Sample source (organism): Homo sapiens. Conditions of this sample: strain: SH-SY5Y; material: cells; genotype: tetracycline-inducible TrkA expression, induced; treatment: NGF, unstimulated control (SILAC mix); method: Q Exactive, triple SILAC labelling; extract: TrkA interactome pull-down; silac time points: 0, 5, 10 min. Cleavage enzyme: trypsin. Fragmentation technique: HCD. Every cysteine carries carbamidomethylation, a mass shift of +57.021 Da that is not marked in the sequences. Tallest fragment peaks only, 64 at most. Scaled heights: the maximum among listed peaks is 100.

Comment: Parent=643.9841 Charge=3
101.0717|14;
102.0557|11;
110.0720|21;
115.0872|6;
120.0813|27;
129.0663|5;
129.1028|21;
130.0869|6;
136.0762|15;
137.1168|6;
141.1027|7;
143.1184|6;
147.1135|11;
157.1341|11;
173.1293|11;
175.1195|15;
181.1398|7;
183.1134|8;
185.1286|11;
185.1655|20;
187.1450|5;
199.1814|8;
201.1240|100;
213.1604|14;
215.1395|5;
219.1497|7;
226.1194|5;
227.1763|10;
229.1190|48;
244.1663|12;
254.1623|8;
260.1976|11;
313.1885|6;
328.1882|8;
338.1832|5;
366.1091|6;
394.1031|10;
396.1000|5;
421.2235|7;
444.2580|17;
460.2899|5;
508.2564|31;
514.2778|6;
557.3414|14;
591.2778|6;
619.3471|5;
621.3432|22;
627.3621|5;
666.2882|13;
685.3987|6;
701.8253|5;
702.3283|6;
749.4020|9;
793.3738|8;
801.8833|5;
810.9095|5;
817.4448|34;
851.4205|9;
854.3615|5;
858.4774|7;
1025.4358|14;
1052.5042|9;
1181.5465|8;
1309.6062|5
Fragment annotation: y1+ at 175.12 | y3+ at 421.22 | y4+ at 508.26 | y5+ at 621.34 | y6+ at 749.40 | y12++ at 701.83 | y14++ at 801.88 | y15++ at 851.42 | b2+ at 229.12 | b3+ at 328.19 | b10+ at 1052.50 | b11+ at 1181.55 | b11++ at 591.28 | b12+ at 1309.61 | y4-CH4SO+ at 444.26 | y5-CH4SO+ at 557.34 | y6-CH4SO+ at 685.40 | y14-NH3++ at 793.37 | a2+ at 201.12 | internal LV-CO at 185.17 | internal LV at 213.16 | internal SIH at 338.18 | Q immonium at 101.07 | E immonium at 102.06 | H immonium at 110.07 | y12++ isotope at 702.33
Sequences that fit:
1. DLVSIHTDGNEQLSVM[+15.9949]R, probability 0.95
Formula: C79H132N24O30S
Calculated monoisotopic mass: 1928.9262 Da
Explained intensity: 54%
Bonds covered: 9 of 16
Order taken from the database: D1-L2, S4-I5, H6-N10, V15-M16